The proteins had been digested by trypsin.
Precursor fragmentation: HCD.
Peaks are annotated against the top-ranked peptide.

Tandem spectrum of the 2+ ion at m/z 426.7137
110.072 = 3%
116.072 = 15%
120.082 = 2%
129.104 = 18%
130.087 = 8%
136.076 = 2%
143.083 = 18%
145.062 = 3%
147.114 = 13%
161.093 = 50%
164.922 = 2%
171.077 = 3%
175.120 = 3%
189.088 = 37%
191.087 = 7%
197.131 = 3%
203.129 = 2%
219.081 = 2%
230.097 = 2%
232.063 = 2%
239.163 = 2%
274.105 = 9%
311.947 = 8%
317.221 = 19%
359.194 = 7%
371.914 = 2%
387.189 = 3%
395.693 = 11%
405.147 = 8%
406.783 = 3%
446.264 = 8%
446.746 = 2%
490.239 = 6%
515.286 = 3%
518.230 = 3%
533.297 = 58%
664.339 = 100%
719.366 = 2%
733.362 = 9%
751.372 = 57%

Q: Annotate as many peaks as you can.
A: 147.114 (y1+ +K); 317.221 (y3+ +GI); 446.264 (y4+ +E); 533.297 (y5+ +S); 664.339 (y6+ +M); 751.372 (y7+ +S); 189.088 (b2+ +TS); 129.104 (y1-H2O+); 130.087 (y1-NH3+); 515.286 (y5-H2O+); 733.362 (y7-H2O+); 171.077 (b2-H2O+); 161.093 (a2+); 191.087 (internal SM-CO); 219.081 (internal SM); 274.105 (internal SEG); 387.189 (internal SEGI); 405.147 (internal MSEG)

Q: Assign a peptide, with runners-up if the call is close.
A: TSMSEGIK
Confidence: confident, 99%

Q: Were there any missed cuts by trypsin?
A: Missed sites: 0.

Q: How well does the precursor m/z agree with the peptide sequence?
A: Calculated m/z: 426.7102; error: +8.2 ppm.

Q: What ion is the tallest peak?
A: At m/z 664.339 the ion is y6+, which denotes the last 6 residues (MSEGIK), charge 1+.

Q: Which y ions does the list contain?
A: y1, y3, y4, y5, y6 and y7.